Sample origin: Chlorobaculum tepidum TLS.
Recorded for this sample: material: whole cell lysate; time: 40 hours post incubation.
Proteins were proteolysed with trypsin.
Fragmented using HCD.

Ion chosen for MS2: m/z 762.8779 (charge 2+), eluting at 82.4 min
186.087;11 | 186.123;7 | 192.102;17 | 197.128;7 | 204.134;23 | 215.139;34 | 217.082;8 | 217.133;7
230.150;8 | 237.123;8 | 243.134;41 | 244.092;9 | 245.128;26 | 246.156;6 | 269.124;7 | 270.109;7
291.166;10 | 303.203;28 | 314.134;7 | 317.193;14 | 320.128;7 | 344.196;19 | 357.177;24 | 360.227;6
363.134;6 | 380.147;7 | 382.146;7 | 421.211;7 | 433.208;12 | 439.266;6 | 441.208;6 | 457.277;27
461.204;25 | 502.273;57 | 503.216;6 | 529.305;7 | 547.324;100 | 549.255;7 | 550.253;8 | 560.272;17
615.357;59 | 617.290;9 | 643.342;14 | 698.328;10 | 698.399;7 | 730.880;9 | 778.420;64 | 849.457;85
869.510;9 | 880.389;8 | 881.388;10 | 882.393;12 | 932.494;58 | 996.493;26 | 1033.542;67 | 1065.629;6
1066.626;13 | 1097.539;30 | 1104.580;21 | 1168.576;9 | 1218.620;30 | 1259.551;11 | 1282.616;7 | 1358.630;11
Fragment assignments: y(2) 246.16, y(3) 317.19, y(5) 502.27, y(6) 615.36, y(7) 778.42, y(8) 849.46, y(9) 996.49, y(10) 1097.54, y(11) 1168.58, y(12) 1282.62, b(2) 243.13, b(3) 357.18, y(9)-CH4SO 932.49, y(10)-CH4SO 1033.54, y(11)-CH4SO 1104.58, y(12)-CH4SO 1218.62, a(2) 215.14, p-CH4SO++ 730.88, internal ATM[Oxidation] 320.13
Leading candidate: LENATM[Oxidation]AYLGQAAR [0.99]
Modified residues: oxidation on M6
Molecular formula: C64H105N19O22S
Theoretical neutral mass: 1523.7402 Da
Matched intensity: 53%
Backbone bonds with an ion: 10 of 13
From protein: Chaperonin GroEL (groEL, Q8KF02)
Residues: 309-322
Species: Chlorobaculum tepidum
Stretches of unproven order: L1-E2, G10-Q11, A13-R14